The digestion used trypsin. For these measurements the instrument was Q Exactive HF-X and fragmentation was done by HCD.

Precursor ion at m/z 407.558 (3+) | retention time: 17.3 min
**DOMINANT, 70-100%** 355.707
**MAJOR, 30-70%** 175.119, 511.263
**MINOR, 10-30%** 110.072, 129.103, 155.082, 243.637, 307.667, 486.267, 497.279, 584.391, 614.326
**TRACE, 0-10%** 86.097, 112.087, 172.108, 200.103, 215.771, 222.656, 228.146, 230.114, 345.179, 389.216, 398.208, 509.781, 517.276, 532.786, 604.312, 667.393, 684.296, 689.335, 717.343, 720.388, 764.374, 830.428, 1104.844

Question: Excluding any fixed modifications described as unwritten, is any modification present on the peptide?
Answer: No, there is none to report.

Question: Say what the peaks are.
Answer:
y1	175.119
y3++	172.108
y5	497.279
y7++	355.707
y11++	532.786
b2	228.146
b5	511.263
b8-NH3	764.374
int GP	155.082
imm(R-NH3)	112.087

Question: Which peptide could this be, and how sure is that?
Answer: RAPADGRGPPAR
ID confidence: near certain, 98%
Other possibilities: none close

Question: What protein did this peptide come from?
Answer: Protein Shroom3 (Shroom3, Q9QXN0), residues 861 to 872.

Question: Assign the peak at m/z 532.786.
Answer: Peak m/z 532.786 -> y11++: the last 11 residues (APADGRGPPAR), charge 2+.